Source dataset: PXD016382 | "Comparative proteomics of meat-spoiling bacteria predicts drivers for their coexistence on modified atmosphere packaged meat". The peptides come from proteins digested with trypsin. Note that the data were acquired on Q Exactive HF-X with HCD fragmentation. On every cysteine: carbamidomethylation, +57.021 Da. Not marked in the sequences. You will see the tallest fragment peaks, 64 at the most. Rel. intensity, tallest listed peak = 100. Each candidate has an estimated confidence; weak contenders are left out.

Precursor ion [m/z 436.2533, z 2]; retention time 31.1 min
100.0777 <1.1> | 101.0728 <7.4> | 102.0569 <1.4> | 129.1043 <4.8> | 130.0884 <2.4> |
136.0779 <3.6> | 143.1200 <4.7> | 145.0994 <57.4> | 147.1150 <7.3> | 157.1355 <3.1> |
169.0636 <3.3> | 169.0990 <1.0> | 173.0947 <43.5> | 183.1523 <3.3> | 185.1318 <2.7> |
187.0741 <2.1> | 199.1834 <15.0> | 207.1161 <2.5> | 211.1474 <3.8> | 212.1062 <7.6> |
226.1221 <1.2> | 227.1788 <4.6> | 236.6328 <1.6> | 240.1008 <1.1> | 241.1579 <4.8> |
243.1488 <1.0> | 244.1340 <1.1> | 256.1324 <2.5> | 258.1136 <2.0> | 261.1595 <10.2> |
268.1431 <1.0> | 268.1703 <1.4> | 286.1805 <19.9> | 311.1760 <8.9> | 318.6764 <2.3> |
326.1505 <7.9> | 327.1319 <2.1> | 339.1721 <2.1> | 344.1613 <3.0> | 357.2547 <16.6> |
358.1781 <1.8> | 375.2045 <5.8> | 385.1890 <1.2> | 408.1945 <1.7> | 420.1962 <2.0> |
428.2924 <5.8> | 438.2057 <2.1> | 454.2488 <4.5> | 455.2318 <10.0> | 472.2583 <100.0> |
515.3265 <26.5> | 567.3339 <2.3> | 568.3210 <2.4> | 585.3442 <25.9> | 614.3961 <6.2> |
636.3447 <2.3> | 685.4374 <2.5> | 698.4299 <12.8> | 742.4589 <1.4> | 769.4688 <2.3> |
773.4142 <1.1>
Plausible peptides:
- EGAVSAPIK (0.99)
Elemental formula: C38H66N10O13
Theoretical neutral mass: 870.4811 Da
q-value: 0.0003
Neutral mass: 870.492 Da
Fragment ions: 147.12 is y1+, 357.25 is y3+, 428.29 is y4+, 515.33 is y5+, 614.40 is y6+, 685.44 is y7+, 742.46 is y8+, 187.07 is b2+, 258.11 is b3+, 129.10 is y1-H2O+, 130.09 is y1-NH3+, 169.06 is b2-H2O+, 240.10 is b3-H2O+, 339.17 is b4-H2O+, 102.06 is a1+
Probable second peptide in the scan: TAIIPNNK [z=2] - 173.09 is b2+, 261.16 is y2+, 286.18 is b3+, 375.20 is y3+, 472.26 is y4+, 585.34 is y5+, 698.43 is y6+, 769.47 is y7+